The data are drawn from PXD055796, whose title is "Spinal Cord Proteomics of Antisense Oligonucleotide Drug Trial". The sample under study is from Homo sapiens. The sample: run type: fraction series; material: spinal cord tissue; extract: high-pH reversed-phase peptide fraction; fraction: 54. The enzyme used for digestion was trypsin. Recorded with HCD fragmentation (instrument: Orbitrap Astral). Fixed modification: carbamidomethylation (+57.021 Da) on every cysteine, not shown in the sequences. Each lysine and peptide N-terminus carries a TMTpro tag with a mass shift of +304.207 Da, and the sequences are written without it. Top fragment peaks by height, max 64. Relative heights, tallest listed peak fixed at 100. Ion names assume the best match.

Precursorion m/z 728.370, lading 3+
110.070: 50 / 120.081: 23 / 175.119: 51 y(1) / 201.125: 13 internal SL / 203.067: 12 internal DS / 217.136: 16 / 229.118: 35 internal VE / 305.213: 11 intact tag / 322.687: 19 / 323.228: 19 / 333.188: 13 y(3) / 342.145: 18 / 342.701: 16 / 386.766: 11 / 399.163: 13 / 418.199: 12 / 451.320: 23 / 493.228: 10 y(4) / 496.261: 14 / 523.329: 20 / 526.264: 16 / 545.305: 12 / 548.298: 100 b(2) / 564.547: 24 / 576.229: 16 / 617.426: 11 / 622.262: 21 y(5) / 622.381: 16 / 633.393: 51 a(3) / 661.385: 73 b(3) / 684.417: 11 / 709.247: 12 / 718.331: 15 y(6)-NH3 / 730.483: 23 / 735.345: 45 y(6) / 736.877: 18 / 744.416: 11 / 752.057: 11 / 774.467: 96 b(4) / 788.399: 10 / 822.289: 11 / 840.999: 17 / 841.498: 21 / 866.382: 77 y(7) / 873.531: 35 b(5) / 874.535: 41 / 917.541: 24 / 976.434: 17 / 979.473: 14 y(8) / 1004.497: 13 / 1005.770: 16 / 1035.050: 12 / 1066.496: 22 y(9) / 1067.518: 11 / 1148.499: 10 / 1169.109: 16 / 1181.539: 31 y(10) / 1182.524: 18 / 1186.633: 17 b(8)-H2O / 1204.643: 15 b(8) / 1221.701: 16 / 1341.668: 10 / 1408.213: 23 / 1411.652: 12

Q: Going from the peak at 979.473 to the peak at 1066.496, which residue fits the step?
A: Gap: 87.023 | Match: serine (S) | Residue mass: 87.032

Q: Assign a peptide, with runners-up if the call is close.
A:
1. ENLLVEDSLMIECSAR, 99%